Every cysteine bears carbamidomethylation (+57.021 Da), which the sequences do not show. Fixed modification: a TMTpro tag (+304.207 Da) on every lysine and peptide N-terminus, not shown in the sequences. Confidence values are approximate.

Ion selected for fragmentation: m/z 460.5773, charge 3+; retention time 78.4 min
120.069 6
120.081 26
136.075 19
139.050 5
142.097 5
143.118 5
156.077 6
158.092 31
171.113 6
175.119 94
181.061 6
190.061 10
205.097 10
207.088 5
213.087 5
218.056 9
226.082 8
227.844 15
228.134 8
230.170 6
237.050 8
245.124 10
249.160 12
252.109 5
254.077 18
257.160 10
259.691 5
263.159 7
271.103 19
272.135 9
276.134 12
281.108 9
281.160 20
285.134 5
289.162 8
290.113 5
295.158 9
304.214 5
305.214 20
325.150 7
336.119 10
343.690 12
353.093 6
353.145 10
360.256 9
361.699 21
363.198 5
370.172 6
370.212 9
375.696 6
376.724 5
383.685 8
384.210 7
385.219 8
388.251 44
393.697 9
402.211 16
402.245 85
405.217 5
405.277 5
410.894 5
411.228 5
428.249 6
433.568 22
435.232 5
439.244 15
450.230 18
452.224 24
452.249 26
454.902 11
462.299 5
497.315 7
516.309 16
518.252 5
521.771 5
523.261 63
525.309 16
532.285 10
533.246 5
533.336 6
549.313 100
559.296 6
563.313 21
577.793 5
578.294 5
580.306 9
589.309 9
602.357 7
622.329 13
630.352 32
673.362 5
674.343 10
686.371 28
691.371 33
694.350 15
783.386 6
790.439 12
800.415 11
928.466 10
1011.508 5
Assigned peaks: 175.119: y1+ +R, 402.245: y4+ +GAV, 549.313: y5+ +F, 686.371: y6+ +H, 343.690: y6++, 800.415: y7+ +N, 928.466: y8+ +Q, 452.249: b1+ +M(+15.99), 580.306: b2+ +Q, 694.350: b3+ +N, 518.252: b6++ +HFG, 158.092: y1-NH3+, 257.160: y2-NH3+, 385.219: y4-NH3+, 532.285: y5-NH3+, 783.386: y7-NH3+, 516.309: b2-CH4SO+, 630.352: b3-CH4SO+, 439.244: precursor-CH4SO+++, 454.902: precursor-NH3+++, 228.134: int. GAV, 276.134: int. FGA, 120.081: immonium F, 305.214: cleaved tag
Candidate peptides:
1) M(+15.99)QNHFGAVR [99%]
Modifications: oxidation on M1; Chemical formula: C53[13C]7H95N17[15N]2O16S; Theoretical neutral mass: 1378.7100 Da; Error: +0.0 ppm; Explained intensity: 43%; Source protein: Nucleoporin p54 (NUP54, Q7Z3B4); Residues the ladder does not order: A7-V8
Further peaks fit a co-eluting peptide: M(+15.99)HVQLSTSR, 3+, precursor 460.25. Ions: 363.198: y3+, 450.230: y4+, 563.313: y5+, 589.309: b2+, 691.371: y6+, 790.439: y7+

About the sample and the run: The material is from Homo sapiens. Conditions of this sample: method: TMTpro 18-plex, Orbitrap HCD MS2. The proteins underwent trypsin digestion. For these spectra the fragmentation method was HCD.